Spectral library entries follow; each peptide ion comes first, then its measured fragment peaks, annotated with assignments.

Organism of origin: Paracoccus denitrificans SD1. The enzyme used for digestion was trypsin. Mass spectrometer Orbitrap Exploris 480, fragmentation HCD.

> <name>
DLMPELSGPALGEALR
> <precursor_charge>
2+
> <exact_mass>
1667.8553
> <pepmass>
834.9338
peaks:
[120.081, 18%]
[129.102, 4%]
[136.075, 12%]
[157.134, 4%] [int. AL-CO]
[175.119, 19%] [y1]
[185.128, 4%] [int. AL]
[185.165, 11%]
[199.108, 21%] [int. PE-CO]
[199.180, 25%]
[201.124, 38%] [a2]
[213.087, 4%]
[213.159, 3%]
[227.103, 54%] [int. PE]
[227.175, 37%]
[229.118, 56%] [b2]
[244.129, 5%]
[274.103, 5%]
[288.201, 3%] [y2]
[315.138, 4%]
[328.225, 4%]
[340.188, 34%] [int. PEL]
[340.260, 14%]
[358.146, 4%]
[359.240, 5%] [y3]
[360.155, 3%] [b3]
[387.188, 4%] [int. ELSG]
[427.217, 11%] [int. PELS]
[430.230, 10%]
[458.234, 4%]
[471.227, 4%] [int. LMPE]
[500.270, 13%]
[545.297, 22%] [y5]
[613.350, 9%]
[646.351, 10%] [y13-H2O^2]
[655.253, 5%]
[655.359, 100%] [y13^2]
[658.390, 5%] [y6]
[660.295, 14%]
[720.878, 10%] [y14^2]
[726.438, 5%]
[742.450, 3%]
[773.376, 13%]
[813.492, 15%]
[814.492, 17%]
[826.479, 41%] [y8]
[844.416, 10%]
[883.498, 65%] [y9]
[927.591, 4%]
[970.534, 94%] [y10]
[1042.606, 14%]
[1075.586, 4%]
[1083.618, 35%] [y11]
[1113.638, 4%]
[1169.668, 4%]
[1170.665, 17%]
[1191.530, 5%]
[1212.641, 11%]
[1256.699, 4%]
[1257.690, 24%]
[1309.712, 93%] [y13]
[1325.673, 4%]
[1328.743, 18%]
[1329.727, 4%]
[1441.803, 10%]
Conf.: firm

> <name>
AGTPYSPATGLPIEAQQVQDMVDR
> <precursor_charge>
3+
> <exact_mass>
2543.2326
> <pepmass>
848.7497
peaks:
[175.119, 43%] [y1]
[183.149, 34%] [int. LP-CO]
[200.103, 16%] [int. AQ]
[211.144, 25%] [int. LP]
[228.134, 9%] [int. QV]
[233.128, 16%] [int. PY-CO]
[257.124, 13%] [int. QQ]
[261.123, 10%] [int. PY]
[268.165, 39%] [int. GLP]
[286.175, 11%]
[290.146, 31%] [y2]
[311.135, 12%]
[340.186, 42%] [int. PIE]
[348.155, 10%] [int. PYS]
[350.134, 11%]
[389.215, 15%] [y3]
[411.223, 11%] [int. PIEA]
[440.248, 25%] [int. PATGL]
[486.731, 10%] [y8-H2O^2]
[520.254, 40%] [y4]
[531.274, 13%]
[539.285, 21%] [int. PIEAQ]
[550.759, 10%] [y9-H2O^2]
[559.251, 30%] [b6-H2O]
[577.263, 19%] [b6]
[635.281, 50%] [y5]
[667.338, 16%] [int. PIEAQQ]
[746.322, 13%]
[748.413, 31%]
[748.913, 32%]
[749.405, 13%]
[756.368, 13%] [y13-NH3^2]
[756.859, 12%]
[763.339, 100%] [y6]
[764.877, 33%] [y13^2]
[779.425, 12%]
[787.394, 30%]
[828.390, 12%] [b9-H2O]
[862.407, 93%] [y7]
[885.412, 13%] [b10-H2O]
[903.418, 11%] [b10]
[923.944, 12%]
[926.505, 9%]
[957.538, 10%]
[973.446, 21%] [y8-NH3]
[990.464, 67%] [y8]
[998.490, 48%] [b11-H2O]
[1016.502, 44%] [b11]
[1023.494, 9%]
[1040.537, 15%]
[1087.537, 18%]
[1101.514, 20%]
[1111.582, 14%]
[1118.528, 37%] [y9]
[1172.538, 10%] [y10-NH3]
[1189.566, 41%] [y10]
[1192.593, 12%]
[1226.612, 25%]
[1301.584, 10%] [y11-NH3]
[1313.634, 54%]
[1318.604, 29%] [y11]
[1319.627, 19%]
[1412.696, 13%]
[1528.736, 30%] [y13]
Conf.: firm